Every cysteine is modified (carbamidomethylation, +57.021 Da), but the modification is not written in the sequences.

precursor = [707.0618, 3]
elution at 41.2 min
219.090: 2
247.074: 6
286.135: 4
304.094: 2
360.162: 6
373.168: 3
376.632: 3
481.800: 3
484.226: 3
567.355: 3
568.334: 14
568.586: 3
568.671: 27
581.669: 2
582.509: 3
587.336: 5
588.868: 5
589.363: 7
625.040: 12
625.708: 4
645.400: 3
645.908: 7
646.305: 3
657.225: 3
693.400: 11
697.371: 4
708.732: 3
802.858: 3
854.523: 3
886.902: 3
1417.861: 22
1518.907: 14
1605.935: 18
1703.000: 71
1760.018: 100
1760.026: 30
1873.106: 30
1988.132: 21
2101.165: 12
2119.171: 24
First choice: MDLGPSTQLLTLRPGGPLPR, 99%
Mods: none | Formula: C93H159N27O27S | Theoretical neutral mass: 2118.1619 Da | Bonds covered: 11 of 19 | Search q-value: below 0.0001 | Source protein: Polyisoprenylphosphate hexose-1-phosphotransferase pssY (pssY, A0A0H3C645) | Protein's organism: Caulobacter vibrioides | Precursor neutral mass: 2118.164 Da | Residues the ladder does not order: L10-T11, L12-R13, P14-R20
Peaks accounted for:
b2 247.074
b3 360.162
y9^2 481.800
y11^2 588.868
y18^3 625.040
y12^2 645.400
y7 693.400
y13 1417.861
y14 1518.907
y15 1605.935
y16 1703.000
y17 1760.018
y18 1873.106
y19 1988.132
parent 2119.171

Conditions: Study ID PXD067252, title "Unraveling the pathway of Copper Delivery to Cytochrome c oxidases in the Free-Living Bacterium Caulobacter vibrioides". Sample origin: Caulobacter vibrioides NA1000. Experimental condition: strain: NA1000; material: whole cells. The protein sample was treated with trypsin for digestion. The data come from timsTOF Pro.